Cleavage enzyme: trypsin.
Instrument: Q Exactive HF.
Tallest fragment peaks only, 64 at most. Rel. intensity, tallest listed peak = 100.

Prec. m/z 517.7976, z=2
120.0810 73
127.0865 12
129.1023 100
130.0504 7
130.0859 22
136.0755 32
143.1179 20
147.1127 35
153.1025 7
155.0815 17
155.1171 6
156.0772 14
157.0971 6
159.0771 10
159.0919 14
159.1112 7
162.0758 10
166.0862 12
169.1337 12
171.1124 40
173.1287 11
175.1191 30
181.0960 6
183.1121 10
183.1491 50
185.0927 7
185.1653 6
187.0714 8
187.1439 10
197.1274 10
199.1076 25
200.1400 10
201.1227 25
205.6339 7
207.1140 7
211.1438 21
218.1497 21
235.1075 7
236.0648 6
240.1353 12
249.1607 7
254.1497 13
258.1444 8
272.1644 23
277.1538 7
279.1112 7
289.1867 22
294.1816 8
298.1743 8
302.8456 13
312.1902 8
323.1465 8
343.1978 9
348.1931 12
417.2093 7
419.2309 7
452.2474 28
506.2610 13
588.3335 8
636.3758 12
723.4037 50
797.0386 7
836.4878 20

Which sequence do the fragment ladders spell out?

Precursor (2+) at m/z 517.7976: neutral mass 1033.581 Da.

The y ladder begins at 19.018 (water plus a proton) and is read from the C-terminus:
y1 147.1127: +128.0949 = K
y2 218.1497: +71.0370 = A
y3 289.1867: +71.0370 = A
y4 452.2474: +163.0607 = Y
y6 636.3758: +184.1284 = a gap, perhaps A + L/I
y7 723.4037: +87.0279 = S
y8 836.4878: +113.0841 = L/I
Gap between the last y ion and the whole peptide (MH+): 198.10 = a gap, perhaps P + T

Start at 1.007 (a proton) and follow the b series from the N-terminus:
b2 199.1076: +198.1003 = a gap, perhaps P + T
b3 312.1902: +113.0826 = L/I

Putting the steps together: <gap 198.1003>LS<gap 184.1284>YAAK. This is not a full sequence. Any L could be I.

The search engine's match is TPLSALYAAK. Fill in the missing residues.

198.1003 = TP (calculated 198.100)
184.1284 = AL (calculated 184.121)
Total: 1033.581 Da calculated, 1033.581 Da from the precursor.

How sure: almost certain
Fragment matches: [(129.1023, "y1-H2O"), (130.0859, "y1-NH3"), (136.0755, "imm. Y"), (147.1127, "y1"), (171.1124, "a2"), (181.0960, "b2-H2O"), (199.1076, "b2"), (200.1400, "y2-H2O"), (201.1227, "y2-NH3"), (218.1497, "y2"), (289.1867, "y3"), (294.1816, "b3-H2O"), (298.1743, "internal PLS"), (312.1902, "b3"), (348.1931, "internal ALY"), (419.2309, "internal ALYA"), (452.2474, "y4"), (636.3758, "y6"), (723.4037, "y7"), (836.4878, "y8")]